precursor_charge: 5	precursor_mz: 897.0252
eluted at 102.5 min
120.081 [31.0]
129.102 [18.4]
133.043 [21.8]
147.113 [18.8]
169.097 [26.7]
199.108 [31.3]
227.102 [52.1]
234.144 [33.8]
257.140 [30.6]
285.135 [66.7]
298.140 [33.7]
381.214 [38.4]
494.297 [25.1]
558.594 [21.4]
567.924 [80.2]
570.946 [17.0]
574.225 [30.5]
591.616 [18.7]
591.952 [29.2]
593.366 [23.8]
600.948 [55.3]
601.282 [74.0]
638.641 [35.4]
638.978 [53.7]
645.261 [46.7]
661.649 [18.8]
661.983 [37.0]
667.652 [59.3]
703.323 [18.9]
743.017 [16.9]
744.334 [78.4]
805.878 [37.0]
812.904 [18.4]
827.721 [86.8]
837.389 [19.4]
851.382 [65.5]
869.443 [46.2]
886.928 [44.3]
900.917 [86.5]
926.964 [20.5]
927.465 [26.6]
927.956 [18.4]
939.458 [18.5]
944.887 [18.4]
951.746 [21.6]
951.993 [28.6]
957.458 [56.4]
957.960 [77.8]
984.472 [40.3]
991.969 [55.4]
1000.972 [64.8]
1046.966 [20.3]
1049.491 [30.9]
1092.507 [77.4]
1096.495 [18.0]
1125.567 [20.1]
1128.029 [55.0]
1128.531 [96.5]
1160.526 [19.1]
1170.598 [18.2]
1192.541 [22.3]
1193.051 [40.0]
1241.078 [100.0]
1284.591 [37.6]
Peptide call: HFSSDAVPHPRFYC(cam)VLSPEASEDDLN(deam)RLDSVAC(cam)DVLFSK - 95%
Molecular formula: C196H294N52O65S2
Calculated monoisotopic mass: 4480.0740 Da
Mass error: +3.5 ppm
Intensity explained: 81%
Bonds covered: 23 of 38
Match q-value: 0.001
Measured neutral mass: 4480.090 Da
Fragment assignments:
120.081 → F immonium
129.102 → y1-H2O
133.043 → C(cam) immonium
147.113 → y1
199.108 → int PE-CO
227.102 → int PE
234.144 → y2
257.140 → a2
285.135 → b2
298.140 → int PEA
381.214 → y3
494.297 → y4
567.924 → b14+++
574.225 → b5
593.366 → y5
600.948 → b15+++
601.282 → b15+++ iso1
638.641 → b16+++
638.978 → b16+++ iso1
645.261 → b6
667.652 → b17+++
743.017 → b19+++
744.334 → b7
812.904 → y14++
827.721 → y22+++
851.382 → b14++
869.443 → y15++
900.917 → b15++
926.964 → y16++
927.465 → y16++ iso1
939.458 → y8
957.458 → b16++
957.960 → b16++ iso1
984.472 → y17++
991.969 → b17-H2O++
1000.972 → b17++
1092.507 → y19++
1125.567 → y10
1128.029 → y20++
1128.531 → y20++ iso1
1192.541 → y21++
1193.051 → b21++
1241.078 → y22++
1284.591 → y23++

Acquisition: The protein sample was treated with trypsin for digestion. Instrument and fragmentation method: Orbitrap Exploris 480, HCD.